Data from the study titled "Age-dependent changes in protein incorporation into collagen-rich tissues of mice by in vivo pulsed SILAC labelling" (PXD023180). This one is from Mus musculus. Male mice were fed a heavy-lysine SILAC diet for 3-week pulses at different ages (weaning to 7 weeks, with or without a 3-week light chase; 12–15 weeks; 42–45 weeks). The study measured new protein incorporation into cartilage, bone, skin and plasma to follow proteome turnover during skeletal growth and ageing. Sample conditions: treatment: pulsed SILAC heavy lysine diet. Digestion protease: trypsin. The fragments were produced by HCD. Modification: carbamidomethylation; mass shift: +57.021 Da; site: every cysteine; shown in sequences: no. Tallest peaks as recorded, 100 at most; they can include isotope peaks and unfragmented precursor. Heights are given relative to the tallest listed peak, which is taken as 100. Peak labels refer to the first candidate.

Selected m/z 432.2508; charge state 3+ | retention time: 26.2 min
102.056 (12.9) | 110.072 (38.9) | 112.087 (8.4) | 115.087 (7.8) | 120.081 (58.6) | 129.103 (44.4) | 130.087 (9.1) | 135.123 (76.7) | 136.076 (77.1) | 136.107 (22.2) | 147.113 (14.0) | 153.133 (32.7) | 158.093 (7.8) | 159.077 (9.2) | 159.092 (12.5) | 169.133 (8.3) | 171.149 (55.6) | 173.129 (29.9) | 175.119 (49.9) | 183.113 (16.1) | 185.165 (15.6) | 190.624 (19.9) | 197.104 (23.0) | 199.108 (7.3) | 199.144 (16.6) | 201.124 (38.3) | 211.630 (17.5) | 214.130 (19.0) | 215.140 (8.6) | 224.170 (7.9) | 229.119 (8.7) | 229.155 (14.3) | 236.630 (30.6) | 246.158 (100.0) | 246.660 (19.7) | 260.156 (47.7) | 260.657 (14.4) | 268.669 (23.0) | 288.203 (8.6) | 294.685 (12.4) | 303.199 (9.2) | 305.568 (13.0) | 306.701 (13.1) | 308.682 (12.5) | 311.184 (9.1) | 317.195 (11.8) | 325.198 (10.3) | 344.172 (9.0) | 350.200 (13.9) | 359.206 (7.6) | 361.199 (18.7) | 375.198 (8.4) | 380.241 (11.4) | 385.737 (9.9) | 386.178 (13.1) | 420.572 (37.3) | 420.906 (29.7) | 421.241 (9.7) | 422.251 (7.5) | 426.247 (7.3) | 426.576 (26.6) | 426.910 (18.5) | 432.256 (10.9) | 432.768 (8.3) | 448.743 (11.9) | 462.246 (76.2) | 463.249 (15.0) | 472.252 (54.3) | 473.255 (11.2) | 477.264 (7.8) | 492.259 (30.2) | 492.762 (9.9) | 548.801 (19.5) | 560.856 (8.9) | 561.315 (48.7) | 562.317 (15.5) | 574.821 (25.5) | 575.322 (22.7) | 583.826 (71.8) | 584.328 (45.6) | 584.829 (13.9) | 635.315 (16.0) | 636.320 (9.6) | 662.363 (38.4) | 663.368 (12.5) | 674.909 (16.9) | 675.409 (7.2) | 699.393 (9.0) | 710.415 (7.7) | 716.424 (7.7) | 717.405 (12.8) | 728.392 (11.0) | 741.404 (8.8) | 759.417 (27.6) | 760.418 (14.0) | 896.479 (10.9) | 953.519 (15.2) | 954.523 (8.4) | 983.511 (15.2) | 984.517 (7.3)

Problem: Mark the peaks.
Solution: 175.119 is y1, 361.199 is y2, 462.246 is y3, 561.315 is y4, 662.363 is y5, 759.417 is y6, 953.519 is y8, 477.264 is y8++, 583.826 is y10++, 268.669 is b5++, 317.195 is b6++, 158.093 is y1-NH3, 344.172 is y2-NH3, 741.404 is y6-H2O, 574.821 is y10-H2O++, 325.198 is b3-NH3, 422.251 is b4-NH3, 211.630 is b4-NH3++, 260.156 is b5-NH3++, 308.682 is b6-NH3++, 716.424 is b7-H2O, 717.405 is b7-NH3, 359.206 is b7-NH3++, 426.247 is prec-H2O+++, 426.576 is prec-NH3+++, 311.184 is internal GRP, 112.087 is immonium R-NH3, 159.092 is immonium W, 260.657 is b5-NH3++ isotope, 426.910 is prec-NH3+++ isotope, 463.249 is y3 isotope, 562.317 is y4 isotope, 575.322 is y10-H2O++ isotope, 584.328 is y10++ isotope, 584.829 is y10++ 2nd isotope, 663.368 is y5 isotope, 760.418 is y6 isotope, 954.523 is y8 isotope

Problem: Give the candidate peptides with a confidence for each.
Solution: KGRPPPTVTWR, confident

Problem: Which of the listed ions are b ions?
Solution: b5 and b6.